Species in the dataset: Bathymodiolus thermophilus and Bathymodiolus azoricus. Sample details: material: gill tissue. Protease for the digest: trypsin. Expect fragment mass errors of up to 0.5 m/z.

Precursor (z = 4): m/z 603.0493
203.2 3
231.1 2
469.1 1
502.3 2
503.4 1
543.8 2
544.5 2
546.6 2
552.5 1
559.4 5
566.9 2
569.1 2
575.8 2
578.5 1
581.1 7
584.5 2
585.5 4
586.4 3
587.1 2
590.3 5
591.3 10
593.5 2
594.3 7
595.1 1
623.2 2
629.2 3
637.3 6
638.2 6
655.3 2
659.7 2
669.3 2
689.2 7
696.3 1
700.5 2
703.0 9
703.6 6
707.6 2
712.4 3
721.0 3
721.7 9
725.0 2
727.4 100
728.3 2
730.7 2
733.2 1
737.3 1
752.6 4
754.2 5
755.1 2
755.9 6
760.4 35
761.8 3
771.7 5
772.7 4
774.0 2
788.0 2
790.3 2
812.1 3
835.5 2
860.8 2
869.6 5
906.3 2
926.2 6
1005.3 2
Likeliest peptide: MVDTKDSEVMLSTHYLPSEVK - 99%
Modified residues: none; Formula: C104H169N25O36S2; Error: +3.2 ppm; Cleavages seen: 7 of 20; Stretches of unproven order: M1-V2, D3-E8, S12-Y15, P17-K21
Interpreted peaks:
203.2 → a2
559.4 → y5
581.1 → y10(2+)
637.3 → y11(2+)
703.0 → y12(2+)
727.4 → y19(3+)
752.6 → y13(2+)
760.4 → y20(3+) or b7-17
869.6 → b15(2+)
906.3 → b8
1005.3 → b9